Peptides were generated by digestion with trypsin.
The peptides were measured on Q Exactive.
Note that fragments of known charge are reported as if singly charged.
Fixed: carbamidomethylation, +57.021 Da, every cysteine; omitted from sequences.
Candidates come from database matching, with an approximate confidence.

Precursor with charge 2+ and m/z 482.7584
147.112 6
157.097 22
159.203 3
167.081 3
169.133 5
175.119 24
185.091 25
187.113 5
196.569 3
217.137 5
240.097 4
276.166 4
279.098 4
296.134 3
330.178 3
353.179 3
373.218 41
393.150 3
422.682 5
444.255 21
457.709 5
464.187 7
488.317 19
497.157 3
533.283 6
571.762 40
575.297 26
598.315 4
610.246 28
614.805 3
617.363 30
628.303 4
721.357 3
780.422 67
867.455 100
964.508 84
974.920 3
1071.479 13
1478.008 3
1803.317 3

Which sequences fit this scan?
PSYESLIR
Confidence: secure
Other candidates: -

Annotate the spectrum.
157.097 → a2
167.081 → b2-H2O
175.119 → y1
185.091 → b2
488.317 → y4
617.363 → y5
780.422 → y6
867.455 → y7
964.508 → precursor

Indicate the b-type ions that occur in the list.
b2.